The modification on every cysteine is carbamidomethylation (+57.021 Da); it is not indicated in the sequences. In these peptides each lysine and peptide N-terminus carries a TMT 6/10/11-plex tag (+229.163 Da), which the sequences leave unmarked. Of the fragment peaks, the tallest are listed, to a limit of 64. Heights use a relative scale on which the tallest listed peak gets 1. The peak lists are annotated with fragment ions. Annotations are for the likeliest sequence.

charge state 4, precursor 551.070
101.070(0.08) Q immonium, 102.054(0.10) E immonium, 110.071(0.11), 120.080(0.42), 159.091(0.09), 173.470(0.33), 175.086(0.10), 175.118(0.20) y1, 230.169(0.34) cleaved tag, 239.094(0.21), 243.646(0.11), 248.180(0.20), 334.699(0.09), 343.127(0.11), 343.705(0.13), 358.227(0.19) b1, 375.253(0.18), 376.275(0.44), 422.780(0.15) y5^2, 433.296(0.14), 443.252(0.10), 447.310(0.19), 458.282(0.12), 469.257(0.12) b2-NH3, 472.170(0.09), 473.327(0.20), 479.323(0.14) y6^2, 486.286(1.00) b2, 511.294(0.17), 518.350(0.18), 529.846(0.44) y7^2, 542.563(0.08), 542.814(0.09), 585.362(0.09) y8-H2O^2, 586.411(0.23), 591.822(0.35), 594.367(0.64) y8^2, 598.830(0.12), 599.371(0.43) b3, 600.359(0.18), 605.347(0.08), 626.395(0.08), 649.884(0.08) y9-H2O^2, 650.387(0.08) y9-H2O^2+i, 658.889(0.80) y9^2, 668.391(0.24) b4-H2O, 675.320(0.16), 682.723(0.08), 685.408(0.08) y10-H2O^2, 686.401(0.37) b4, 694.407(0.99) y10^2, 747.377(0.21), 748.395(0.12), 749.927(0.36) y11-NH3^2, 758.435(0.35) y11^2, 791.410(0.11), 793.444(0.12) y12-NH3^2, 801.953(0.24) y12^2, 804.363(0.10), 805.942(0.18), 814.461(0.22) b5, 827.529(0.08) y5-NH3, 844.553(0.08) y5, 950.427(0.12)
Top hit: QQLSQAEETIAQLKR (firm)
Theoretical neutral mass: 2200.2581 Da | Share of listed intensity explained: 57% | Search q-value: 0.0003 | Protein match: Putative VAMP-associated protein (CTHT_0063680, G0SEG6) | Order taken from the database: A11-K14

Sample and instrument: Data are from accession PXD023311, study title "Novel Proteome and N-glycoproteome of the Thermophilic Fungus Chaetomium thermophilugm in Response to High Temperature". Sample source (organism): Thermochaetoides thermophila. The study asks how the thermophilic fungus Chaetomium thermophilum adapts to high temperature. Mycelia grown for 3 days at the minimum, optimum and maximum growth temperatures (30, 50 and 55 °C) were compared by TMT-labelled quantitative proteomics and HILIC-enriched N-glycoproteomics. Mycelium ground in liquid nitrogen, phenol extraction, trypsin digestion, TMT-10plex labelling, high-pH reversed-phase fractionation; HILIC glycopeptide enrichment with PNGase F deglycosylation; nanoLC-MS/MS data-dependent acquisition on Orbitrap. Recorded for this sample: strain: CGMCC 3.17990; material: mycelium; medium: CCM medium; time: 3 days growth; temperature: 30, 50 and 55 °C mixed in one TMT set; fraction: 13. For digestion, trypsin was used. Run on Q Exactive Plus, fragmented with HCD.